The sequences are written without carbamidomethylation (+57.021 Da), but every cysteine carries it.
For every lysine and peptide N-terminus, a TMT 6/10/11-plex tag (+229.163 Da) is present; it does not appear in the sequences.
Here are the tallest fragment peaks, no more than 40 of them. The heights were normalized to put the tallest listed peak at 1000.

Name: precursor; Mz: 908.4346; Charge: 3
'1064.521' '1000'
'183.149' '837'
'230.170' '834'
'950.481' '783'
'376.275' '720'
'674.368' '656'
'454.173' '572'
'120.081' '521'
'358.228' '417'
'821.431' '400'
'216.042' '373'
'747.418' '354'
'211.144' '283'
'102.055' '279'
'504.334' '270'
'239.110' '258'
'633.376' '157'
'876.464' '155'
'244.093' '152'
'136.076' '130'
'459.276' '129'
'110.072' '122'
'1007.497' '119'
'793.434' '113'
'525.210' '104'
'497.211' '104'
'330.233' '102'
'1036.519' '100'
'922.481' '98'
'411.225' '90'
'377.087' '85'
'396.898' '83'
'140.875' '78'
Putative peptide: QTTNFENPIY(ph)AQMENEQK
Confidence in the match: 0.99
Modifications: phosphorylation on Y10; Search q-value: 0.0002; From protein: Low-density lipoprotein receptor-related protein 2 (LRP2, P98164); Residues: 4589-4606; Taxon: Homo sapiens
Interpreted peaks: 376.275 -> y1, 504.334 -> y2, 633.376 -> y3, 747.418 -> y4, 876.464 -> y5, 1007.497 -> y6, 358.228 -> b1, 459.276 -> b2, 674.368 -> b4, 821.431 -> b5, 950.481 -> b6, 1064.521 -> b7, 330.233 -> a1, 793.434 -> a5, 922.481 -> a6, 1036.519 -> a7, 183.149 -> int(PI-28), 211.144 -> int(PI), 244.093 -> int(EN), 454.173 -> int(PIY(ph)), 525.210 -> int(PIY(ph)A), 102.055 -> imm E, 120.081 -> imm F, 136.076 -> imm Y, 216.042 -> imm Y(ph), 230.170 -> intact tag

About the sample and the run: Species sampled: Homo sapiens. The sample: material: epithelial cells; health: HER2-positive breast cancer; extract: phosphotyrosine immunoprecipitation and IMAC phosphopeptide enrichment. Digestion: trypsin. The peptide ions were fragmented by HCD; the mass spectrometer was Q Exactive.